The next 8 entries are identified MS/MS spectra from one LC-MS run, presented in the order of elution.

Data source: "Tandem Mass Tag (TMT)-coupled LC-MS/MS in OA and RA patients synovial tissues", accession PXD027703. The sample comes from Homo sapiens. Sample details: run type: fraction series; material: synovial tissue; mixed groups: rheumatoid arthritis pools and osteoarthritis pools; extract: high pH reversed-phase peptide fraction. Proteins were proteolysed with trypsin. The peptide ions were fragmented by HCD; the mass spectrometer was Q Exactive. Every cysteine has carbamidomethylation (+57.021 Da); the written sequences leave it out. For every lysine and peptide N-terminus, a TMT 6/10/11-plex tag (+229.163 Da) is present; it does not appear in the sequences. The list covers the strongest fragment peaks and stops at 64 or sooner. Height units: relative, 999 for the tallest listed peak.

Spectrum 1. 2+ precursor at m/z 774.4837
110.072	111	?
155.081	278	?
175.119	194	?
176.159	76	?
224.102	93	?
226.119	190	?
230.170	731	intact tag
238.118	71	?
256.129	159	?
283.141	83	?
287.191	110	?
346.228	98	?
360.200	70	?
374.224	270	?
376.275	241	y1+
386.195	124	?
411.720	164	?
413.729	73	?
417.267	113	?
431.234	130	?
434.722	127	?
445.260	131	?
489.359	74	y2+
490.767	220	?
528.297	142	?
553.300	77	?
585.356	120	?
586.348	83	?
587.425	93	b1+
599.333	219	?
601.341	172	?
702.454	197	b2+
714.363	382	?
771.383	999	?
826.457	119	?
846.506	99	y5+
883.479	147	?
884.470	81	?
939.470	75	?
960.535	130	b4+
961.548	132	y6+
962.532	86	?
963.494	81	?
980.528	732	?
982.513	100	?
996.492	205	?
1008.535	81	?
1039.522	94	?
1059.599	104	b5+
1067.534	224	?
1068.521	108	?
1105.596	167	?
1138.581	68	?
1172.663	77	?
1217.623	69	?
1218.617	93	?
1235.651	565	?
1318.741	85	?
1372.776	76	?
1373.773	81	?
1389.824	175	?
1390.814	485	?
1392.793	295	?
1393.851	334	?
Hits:
* KDEEVLK, probable
Calculated mass: 1546.9539 Da

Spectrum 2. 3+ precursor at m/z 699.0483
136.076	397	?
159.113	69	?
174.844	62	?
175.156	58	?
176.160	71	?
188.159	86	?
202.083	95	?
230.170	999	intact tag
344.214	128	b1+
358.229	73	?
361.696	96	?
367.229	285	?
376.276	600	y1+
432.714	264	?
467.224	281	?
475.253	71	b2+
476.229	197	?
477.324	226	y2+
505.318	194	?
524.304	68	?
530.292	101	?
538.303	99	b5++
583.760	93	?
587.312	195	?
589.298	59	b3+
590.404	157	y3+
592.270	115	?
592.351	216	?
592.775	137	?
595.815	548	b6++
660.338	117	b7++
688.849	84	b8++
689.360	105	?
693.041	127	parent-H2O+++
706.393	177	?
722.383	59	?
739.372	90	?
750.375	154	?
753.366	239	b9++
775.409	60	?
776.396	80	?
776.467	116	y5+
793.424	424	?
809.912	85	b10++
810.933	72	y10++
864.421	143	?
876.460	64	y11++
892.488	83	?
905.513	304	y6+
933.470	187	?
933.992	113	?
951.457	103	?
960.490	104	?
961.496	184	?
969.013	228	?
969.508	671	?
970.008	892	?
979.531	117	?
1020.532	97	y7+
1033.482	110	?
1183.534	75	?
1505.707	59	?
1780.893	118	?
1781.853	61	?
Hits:
* NMNKEDEGEITK, secure
Calculated mass: 2094.1236 Da
Further peaks fit a co-eluting peptide: HYGYNSYSVSNSEK/3 at m/z 698.35, with 505.318 -> y2+; 530.292 -> b2+; 587.312 -> b3+; 592.351 -> y3+; 706.393 -> y4+; 750.375 -> b4+; 793.424 -> y5+; 864.421 -> b5+; 892.488 -> y6+; 951.457 -> b6+; 979.531 -> y7+

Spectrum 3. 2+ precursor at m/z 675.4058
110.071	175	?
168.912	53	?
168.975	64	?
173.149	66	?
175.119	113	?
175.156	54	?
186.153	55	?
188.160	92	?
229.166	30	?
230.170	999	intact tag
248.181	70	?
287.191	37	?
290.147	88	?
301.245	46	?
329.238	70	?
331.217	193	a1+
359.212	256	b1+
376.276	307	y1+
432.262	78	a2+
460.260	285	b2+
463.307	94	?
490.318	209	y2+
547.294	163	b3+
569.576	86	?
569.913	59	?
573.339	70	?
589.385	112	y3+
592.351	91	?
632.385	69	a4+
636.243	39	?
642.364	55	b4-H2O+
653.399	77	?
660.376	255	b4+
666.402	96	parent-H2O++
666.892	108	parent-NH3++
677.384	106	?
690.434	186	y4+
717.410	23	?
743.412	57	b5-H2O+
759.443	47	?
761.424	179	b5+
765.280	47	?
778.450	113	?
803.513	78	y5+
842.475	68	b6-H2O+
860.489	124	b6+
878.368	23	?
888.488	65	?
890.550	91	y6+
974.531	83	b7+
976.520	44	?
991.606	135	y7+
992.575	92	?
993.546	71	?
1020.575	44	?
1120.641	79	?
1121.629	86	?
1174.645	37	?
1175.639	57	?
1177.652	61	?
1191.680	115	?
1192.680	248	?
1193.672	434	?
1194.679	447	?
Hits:
* ETSLTVNK, secure
Calculated mass: 1348.7968 Da

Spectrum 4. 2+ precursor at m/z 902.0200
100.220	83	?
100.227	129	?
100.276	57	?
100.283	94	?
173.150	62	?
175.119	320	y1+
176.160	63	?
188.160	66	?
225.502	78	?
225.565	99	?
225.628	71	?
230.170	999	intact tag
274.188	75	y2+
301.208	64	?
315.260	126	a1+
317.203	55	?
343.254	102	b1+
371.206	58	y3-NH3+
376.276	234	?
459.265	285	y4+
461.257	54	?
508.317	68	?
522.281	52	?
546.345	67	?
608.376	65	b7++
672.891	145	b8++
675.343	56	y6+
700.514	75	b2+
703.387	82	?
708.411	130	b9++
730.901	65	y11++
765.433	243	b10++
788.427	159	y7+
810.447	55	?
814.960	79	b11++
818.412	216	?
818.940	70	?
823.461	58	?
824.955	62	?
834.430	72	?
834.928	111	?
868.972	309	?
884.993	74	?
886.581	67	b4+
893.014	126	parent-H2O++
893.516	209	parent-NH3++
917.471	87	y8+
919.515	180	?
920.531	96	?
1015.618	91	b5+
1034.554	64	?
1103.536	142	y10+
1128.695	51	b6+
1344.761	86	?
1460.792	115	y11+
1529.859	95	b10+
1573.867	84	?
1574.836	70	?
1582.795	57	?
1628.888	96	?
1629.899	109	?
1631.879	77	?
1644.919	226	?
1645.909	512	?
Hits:
* IKGEELSEANVR, secure
Calculated mass: 1802.0304 Da

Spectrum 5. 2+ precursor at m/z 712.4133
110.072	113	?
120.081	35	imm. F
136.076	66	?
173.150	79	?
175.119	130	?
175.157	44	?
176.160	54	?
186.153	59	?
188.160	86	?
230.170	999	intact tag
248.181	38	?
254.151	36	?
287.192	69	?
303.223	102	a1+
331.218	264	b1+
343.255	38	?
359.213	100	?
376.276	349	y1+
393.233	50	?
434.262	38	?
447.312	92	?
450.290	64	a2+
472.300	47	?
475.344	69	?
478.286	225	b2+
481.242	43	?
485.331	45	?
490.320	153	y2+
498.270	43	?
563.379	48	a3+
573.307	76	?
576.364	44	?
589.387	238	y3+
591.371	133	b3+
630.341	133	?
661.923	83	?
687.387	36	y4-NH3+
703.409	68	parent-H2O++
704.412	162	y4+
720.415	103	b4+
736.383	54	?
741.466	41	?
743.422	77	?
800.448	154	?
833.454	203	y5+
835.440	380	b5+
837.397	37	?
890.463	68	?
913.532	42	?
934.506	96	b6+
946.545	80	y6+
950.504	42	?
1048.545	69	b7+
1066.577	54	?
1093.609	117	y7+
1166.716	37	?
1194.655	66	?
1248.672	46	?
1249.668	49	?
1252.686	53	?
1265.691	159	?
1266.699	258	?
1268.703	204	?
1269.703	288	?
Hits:
* TFIEDVNK, secure
Calculated mass: 1422.8124 Da

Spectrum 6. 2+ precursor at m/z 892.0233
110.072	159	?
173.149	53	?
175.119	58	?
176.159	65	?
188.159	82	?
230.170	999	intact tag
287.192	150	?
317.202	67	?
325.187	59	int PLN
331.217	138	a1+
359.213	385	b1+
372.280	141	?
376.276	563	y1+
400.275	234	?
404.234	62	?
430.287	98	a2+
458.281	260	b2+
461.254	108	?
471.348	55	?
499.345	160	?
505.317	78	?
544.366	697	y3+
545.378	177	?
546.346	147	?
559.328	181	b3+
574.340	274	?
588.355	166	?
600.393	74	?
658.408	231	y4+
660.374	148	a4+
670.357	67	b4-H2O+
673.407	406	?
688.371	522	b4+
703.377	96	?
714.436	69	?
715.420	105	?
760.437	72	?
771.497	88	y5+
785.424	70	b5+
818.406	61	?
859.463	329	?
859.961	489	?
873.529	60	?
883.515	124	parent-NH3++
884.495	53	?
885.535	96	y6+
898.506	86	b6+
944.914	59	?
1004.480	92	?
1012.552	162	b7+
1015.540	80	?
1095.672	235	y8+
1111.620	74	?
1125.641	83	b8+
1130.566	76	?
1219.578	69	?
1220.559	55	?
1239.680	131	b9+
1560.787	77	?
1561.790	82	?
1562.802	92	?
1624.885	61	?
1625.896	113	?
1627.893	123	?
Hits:
* EVTEPLNLNPAK, secure
Calculated mass: 1782.0293 Da

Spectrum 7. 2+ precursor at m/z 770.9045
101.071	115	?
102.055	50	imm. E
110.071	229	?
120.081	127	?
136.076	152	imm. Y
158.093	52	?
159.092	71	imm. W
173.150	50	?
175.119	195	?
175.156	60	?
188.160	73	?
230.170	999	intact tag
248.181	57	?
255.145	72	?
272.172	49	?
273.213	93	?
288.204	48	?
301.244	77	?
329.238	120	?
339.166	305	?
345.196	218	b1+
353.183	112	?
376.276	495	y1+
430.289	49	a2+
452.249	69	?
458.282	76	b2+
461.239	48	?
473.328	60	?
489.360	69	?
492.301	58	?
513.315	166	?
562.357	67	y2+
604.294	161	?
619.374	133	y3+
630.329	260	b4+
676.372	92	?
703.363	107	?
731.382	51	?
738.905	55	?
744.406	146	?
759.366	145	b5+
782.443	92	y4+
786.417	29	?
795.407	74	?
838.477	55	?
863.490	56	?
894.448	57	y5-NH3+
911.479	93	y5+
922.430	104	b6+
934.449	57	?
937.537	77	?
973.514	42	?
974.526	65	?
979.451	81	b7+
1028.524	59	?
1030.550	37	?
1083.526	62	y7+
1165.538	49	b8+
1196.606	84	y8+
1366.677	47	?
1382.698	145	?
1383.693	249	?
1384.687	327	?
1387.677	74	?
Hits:
* DLGDEYGWK, secure
Calculated mass: 1539.7975 Da
Further peaks fit a co-eluting peptide: VCDVPLDQLPR/2 at m/z 770.92, with 175.119 -> y1+; 272.172 -> y2+; 513.315 -> y4+; 604.294 -> b3+; 703.363 -> b4+; 838.477 -> y7+; 1028.524 -> b7+

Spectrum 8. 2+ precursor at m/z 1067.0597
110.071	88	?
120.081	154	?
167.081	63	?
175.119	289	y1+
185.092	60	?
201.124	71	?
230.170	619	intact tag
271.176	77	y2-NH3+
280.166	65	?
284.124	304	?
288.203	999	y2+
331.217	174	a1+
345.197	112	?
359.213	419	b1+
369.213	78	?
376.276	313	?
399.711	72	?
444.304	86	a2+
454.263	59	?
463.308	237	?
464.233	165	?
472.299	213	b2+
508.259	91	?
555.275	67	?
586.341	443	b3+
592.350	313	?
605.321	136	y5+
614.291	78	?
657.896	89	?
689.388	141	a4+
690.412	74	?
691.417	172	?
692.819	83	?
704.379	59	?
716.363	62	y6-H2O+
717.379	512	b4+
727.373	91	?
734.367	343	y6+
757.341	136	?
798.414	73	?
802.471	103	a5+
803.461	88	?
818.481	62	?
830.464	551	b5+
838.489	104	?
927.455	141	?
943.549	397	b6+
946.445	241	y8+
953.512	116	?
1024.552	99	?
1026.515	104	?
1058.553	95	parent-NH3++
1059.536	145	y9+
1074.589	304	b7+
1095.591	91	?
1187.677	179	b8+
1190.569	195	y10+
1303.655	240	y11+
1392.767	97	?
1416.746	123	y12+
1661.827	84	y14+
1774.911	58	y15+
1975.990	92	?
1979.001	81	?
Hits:
* ELNMIIMLPDETTDLR, secure
Calculated mass: 2132.1060 Da